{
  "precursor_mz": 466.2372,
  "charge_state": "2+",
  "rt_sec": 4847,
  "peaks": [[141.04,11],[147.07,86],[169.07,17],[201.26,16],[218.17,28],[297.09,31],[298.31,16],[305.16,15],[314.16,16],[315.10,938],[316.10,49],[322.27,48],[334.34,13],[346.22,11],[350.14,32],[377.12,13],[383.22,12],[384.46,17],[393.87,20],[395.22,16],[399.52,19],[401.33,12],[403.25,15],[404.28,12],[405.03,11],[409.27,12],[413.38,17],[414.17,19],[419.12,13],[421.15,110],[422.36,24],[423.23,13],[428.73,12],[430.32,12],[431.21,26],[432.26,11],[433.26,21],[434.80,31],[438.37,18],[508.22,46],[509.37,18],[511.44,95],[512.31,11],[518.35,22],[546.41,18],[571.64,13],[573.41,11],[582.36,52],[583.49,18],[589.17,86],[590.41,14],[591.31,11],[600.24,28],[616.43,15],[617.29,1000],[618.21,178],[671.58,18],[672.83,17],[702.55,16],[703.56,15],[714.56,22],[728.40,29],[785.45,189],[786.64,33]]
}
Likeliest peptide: WYAPVPAQ (0.99)
Chemical formula: C46H62N10O11
Calculated monoisotopic mass: 930.4600 Da
Error: -0.1 ppm
Matched intensity: 77%
Labelled peaks: {"b5": 617.29, "y3": 315.10, "b7": 785.45, "b5 13C": 618.21, "b3": 421.15, "y5": 511.44, "y1": 147.07, "y6": 582.36, "a2": 322.27, "b7 13C": 786.64, "b2": 350.14, "y3-H2O": 297.09, "y7-NH3": 728.40, "y2": 218.17, "b4": 518.35, "b6": 714.56, "y6 13C": 583.49, "y5 13C": 512.31}

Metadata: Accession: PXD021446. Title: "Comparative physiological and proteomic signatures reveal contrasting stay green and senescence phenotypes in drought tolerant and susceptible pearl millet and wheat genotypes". The study covers Triticum aestivum and [Pennisetum] glaucum subsp. monodii. Experimental condition: extract: total protein, SDS-PAGE pre-fractionated, in-gel tryptic digest. The sample was digested using trypsin. The peptide ions were fragmented by CID; the mass spectrometer was LTQ Orbitrap Elite. Fragment m/z values are accurate only to about 0.5.